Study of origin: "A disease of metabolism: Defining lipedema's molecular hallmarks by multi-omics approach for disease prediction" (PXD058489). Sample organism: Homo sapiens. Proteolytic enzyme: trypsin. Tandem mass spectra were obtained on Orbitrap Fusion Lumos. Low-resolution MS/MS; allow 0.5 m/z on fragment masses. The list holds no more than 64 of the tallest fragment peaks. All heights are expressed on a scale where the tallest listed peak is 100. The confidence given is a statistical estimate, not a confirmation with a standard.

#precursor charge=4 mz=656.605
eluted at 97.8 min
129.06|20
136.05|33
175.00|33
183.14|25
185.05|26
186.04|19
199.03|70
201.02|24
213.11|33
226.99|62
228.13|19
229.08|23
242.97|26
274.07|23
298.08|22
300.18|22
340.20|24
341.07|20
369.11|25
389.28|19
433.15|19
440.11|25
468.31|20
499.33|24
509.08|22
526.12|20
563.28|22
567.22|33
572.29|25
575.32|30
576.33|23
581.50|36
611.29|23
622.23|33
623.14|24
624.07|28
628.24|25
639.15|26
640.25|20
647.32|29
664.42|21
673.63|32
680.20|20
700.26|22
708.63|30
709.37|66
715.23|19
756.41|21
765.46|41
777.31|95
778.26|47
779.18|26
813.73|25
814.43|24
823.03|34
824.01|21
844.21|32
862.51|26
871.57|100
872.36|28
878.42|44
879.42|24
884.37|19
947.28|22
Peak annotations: y1 (175.00), a2 (199.03), b2 (226.99), y2-NH3 (229.08), b3 (340.20), y7 2+ (389.28), y5 (567.22), y11 2+ (572.29), y17 3+ (581.50), y13 2+ (673.63), y6 or b6-NH3 (680.20), y14 2+ (709.37), y15 2+ (765.46), y7 (777.31), y7 isotope (778.26), y16 2+ (823.03), y17 2+ (871.57), y8 (878.42), y8 isotope (879.42)
Ranking: {"LLLENNANPN[Deamidated]LATTAGHTPLHIAAR": "80%"}
Precursor neutral mass: 2622.391 Da